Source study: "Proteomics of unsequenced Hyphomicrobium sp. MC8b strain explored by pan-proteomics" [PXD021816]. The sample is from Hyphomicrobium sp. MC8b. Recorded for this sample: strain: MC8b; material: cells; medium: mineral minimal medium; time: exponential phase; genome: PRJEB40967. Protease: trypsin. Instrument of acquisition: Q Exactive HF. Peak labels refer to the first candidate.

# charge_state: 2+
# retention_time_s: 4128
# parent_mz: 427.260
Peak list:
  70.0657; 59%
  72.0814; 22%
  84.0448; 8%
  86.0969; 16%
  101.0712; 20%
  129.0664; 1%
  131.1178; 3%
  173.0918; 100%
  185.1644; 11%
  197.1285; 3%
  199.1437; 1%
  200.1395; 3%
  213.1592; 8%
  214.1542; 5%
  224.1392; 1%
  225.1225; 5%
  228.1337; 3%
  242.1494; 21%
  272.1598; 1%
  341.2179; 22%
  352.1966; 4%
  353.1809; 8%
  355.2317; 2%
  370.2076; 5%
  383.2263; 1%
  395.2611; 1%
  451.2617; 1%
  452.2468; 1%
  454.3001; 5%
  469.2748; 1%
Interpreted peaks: 70.0657 = Imm-P, 72.0814 = Imm-V, 84.0448 = Imm-Q-NH3, 86.0969 = Imm-L/I, 101.0712 = Imm-Q, 173.0918 = y(2), 185.1644 = a(2), 197.1285 = VP internal, 200.1395 = QV-CO internal, 213.1592 = b(2), 214.1542 = LQ-CO internal, 228.1337 = QV internal, 242.1494 = LQ internal, 272.1598 = y(3), 341.2179 = b(3), 355.2317 = LQL internal, 370.2076 = QLQ internal, 454.3001 = b(4), 469.2748 = QLQV internal
Candidate peptides:
* VLQLQVPG [confident]
Modified residues: none | Monoisotopic mass: 852.5069 Da | Matched intensity: 92% | Neutral mass: 852.505 Da